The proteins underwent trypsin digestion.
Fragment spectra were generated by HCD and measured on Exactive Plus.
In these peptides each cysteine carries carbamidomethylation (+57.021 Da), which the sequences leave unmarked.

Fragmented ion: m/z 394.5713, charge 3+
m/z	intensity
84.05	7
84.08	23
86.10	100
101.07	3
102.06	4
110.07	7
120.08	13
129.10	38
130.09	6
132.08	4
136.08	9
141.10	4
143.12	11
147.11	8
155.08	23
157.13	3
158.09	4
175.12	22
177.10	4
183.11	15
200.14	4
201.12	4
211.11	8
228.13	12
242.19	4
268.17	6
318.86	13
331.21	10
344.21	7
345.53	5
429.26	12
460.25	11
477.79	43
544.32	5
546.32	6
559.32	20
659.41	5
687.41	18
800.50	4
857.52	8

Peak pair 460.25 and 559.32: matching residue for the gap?
The residue matching the gap of 99.07 is valine (V), residue mass 99.07.

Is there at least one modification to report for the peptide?
The answer is no.

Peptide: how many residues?
Residues: 11.

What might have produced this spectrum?
INPGIKVEGVR
Match confidence: very high, 99%

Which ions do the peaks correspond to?
immonium E-H2O = 84.05, immonium K-NH3 = 84.08, immonium L/I = 86.10, immonium E = 102.06, internal-PG = 155.08, y1-NH3 = 158.09, y1 = 175.12, a2 = 200.14, b2-NH3 = 211.11, b2 = 228.13, internal-IK = 242.19, internal-PGI = 268.17, y9(3+) = 318.86, y3 = 331.21, y6(2+) = 344.21, y8(2+) = 429.26, y4 = 460.25, y9(2+) = 477.79, y5 = 559.32, y6 = 687.41, y7 = 800.50, y8 = 857.52